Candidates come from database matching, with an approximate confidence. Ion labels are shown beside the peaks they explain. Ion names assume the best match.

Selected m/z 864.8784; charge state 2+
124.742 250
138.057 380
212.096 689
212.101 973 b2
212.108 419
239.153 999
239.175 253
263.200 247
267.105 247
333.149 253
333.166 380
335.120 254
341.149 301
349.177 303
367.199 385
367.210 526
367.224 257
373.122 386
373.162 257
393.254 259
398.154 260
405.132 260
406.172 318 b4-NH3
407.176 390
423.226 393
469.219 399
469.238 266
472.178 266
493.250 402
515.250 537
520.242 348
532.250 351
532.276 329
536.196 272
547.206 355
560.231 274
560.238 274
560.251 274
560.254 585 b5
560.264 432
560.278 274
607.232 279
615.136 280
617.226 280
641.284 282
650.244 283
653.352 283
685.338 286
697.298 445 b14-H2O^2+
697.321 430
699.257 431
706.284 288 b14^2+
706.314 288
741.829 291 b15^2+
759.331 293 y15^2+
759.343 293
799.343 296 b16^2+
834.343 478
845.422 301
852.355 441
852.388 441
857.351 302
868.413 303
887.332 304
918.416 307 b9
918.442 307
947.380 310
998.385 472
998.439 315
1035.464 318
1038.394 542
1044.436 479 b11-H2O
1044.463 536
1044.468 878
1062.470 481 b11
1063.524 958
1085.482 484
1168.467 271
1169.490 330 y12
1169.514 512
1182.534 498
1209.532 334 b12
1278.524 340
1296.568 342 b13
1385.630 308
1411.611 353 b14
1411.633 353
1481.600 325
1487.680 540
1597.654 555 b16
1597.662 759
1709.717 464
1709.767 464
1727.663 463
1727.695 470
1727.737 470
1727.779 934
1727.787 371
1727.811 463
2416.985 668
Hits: {"PNPNHPSSSGSFSDADL": "confident"}
Chemical formula: C72H105N21O29
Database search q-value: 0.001
Protein's organism: Homo sapiens
Observed mass: 1727.742 Da
Order not shown by the fragments: P1-N2, P3-H5, P6-S9, G10-S11

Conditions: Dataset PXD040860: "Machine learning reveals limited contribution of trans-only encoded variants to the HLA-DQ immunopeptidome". The sample was prepared from Homo sapiens. Conditions of this sample: run type: fraction series; strain: IHW09052; material: HLA-homozygous B lymphoblastoid cells; medium: RPMI with 15% fetal bovine serum and sodium pyruvate; extract: HLA-DQ-bound peptides (SPVL3 antibody affinity eluate); fraction: RP-HPLC fraction 19. Protease: none. Measurements were performed with TripleTOF 5600 as the instrument.